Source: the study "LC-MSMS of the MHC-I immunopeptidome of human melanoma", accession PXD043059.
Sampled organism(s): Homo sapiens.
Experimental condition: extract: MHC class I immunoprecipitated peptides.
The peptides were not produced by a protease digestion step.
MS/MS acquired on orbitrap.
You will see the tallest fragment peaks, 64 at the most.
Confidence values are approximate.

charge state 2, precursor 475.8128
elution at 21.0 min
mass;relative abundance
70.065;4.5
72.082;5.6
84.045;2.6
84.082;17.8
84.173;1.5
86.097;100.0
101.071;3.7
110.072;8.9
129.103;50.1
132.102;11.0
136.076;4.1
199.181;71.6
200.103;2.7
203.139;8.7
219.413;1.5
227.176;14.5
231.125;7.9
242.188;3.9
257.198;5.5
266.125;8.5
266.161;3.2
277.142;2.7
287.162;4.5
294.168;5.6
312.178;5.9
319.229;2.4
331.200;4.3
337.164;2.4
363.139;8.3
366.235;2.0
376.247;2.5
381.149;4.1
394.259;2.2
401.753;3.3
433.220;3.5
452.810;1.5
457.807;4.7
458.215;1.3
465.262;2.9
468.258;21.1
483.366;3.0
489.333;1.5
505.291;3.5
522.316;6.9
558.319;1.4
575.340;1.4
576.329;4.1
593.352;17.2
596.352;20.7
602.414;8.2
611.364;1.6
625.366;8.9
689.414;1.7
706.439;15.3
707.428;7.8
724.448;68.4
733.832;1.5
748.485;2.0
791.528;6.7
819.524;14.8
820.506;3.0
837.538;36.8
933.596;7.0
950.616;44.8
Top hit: LLKKHQAL
Chance of being right: 98%
PTMs: none
Formula: C44H79N13O10
Calculated monoisotopic mass: 949.6073 Da
Intensity explained: 73%
Source protein: Spectrin alpha chain, non-erythrocytic 1 (SPTAN1, Q13813)
Observed mass: 949.611 Da
Residues whose order the peaks leave open: none
Ion assignments:
86.097	imm. L/I
199.181	a2+
724.448	y6+
950.616	precursor+
837.538	y7+
468.258	y4+
596.352	y5+
84.082	imm. K-NH3
819.524	b7+
227.176	b2+
132.102	y1+
110.072	imm. H
203.139	y2+
266.125	internal HQ
602.414	b5-H2O+
707.428	y6-NH3+
522.316	internal KKHQ
791.528	a7+
257.198	internal KK
331.200	y3+
242.188	b4++
101.071	imm. Q
401.753	b7-NH3++
266.161	internal KH
820.506	y7-NH3+
483.366	b4+
200.103	internal QA
84.045	imm. Q-NH3
337.164	internal HQA
394.259	internal KKH
748.485	b6+
366.235	b6-NH3++